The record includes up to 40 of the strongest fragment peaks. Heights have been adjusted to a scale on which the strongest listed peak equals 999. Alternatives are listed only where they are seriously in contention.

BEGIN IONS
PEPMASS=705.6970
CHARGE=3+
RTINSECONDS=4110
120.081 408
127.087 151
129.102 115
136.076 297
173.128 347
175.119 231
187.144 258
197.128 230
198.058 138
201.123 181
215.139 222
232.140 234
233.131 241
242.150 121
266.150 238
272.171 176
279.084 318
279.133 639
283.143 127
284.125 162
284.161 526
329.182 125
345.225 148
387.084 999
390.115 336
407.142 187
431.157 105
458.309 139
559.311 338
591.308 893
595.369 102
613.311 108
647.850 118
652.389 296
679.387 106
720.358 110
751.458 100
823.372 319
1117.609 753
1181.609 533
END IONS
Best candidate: ITSIQM(ox)MIPGEM(ox)VGHLIGR
Assignment confidence: 55%
Alternative assignments: ITSIQMM(ox)IPGEM(ox)VGHLIGR, 45%
Precursor neutral mass: 2114.069 Da
Fragment annotation, taking the likeliest candidate: {"y1": 175.119, "y2": 232.140, "y3": 345.225, "y4": 458.309, "y5": 595.369, "y6": 652.389, "y7": 751.458, "y11": 1181.609, "y11^2": 591.308, "y12^2": 647.850, "b2": 215.139, "y11-64": 1117.609, "y11-64^2": 559.311, "b2-18": 197.128, "b3-18": 284.161, "a2": 187.144, "internal PGE": 284.125, "internal SIQ": 329.182, "internal QM(ox)M": 407.142, "internal PGEM(ox)": 431.157}

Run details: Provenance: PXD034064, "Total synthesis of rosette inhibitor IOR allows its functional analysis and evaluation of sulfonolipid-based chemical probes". Proteins were proteolysed with trypsin.